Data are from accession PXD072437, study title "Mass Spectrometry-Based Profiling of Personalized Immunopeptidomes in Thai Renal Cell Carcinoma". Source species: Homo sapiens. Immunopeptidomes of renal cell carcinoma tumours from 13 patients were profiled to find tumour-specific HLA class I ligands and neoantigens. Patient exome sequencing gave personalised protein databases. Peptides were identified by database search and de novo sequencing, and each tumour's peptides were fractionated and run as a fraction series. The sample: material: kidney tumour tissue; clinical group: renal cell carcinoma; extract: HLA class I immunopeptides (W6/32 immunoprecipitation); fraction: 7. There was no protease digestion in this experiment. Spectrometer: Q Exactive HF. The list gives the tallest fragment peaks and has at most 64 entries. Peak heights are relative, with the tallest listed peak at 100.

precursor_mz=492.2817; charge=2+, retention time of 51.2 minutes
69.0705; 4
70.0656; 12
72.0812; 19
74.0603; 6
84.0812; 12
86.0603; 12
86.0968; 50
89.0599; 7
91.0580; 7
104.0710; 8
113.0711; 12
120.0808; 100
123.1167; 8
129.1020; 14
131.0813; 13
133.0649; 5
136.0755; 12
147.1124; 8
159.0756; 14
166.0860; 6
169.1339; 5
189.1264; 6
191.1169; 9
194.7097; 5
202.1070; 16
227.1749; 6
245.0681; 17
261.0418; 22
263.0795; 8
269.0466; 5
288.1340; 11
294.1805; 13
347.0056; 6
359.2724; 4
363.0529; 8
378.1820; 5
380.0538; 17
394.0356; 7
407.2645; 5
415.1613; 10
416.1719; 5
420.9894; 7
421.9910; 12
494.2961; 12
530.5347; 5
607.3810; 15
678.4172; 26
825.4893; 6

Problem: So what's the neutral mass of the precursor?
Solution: 982.549 Da, where the mass equals 2 times (m/z − 1.00728).

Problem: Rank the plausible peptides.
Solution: GTFAISLFK
Match probability: 99%

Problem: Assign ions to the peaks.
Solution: 74.0603 T immonium | 84.0812 K-NH3 immonium | 86.0968 L/I immonium | 120.0808 F immonium | 129.1020 y1-H2O | 131.0813 a2 | 147.1124 y1 | 159.0756 b2 | 288.1340 b3-H2O | 294.1805 y2 | 407.2645 y3 | 494.2961 y4 | 607.3810 y5 | 678.4172 y6 | 825.4893 y7

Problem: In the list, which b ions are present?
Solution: b2.

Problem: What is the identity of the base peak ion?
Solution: For m/z 120.0808, the assignment is F immonium: the immonium ion of phenylalanine.

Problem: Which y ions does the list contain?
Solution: y1, y2, y3, y4, y5, y6 and y7.